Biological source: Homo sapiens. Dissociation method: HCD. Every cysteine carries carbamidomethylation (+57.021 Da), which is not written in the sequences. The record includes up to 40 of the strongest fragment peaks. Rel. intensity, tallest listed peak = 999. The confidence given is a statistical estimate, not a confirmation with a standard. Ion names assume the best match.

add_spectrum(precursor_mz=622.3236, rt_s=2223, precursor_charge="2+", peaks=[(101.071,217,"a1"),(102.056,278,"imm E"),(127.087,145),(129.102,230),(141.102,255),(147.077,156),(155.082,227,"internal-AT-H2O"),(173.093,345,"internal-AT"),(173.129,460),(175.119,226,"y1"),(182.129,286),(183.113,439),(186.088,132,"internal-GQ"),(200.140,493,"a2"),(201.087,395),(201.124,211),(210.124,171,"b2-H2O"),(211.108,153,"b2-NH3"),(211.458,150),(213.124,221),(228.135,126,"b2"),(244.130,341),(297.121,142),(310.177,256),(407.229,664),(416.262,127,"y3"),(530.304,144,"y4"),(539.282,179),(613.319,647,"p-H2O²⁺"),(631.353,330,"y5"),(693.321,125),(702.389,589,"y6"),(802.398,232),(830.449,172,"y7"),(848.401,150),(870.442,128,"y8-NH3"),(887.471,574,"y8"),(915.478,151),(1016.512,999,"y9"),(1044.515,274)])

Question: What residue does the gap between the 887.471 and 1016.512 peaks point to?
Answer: With a residue mass of 129.043, glutamate (E) matches the gap of 129.041.

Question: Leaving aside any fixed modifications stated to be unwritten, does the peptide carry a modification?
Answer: No, there is none to report.

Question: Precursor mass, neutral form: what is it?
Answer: It is 1242.633 Da, since (m/z − 1.00728) × 2 gives that value.

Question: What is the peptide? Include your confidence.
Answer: QVEGQATNLQR, probability 0.99

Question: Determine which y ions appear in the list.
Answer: y1, y3, y4, y5, y6, y7, y8 and y9.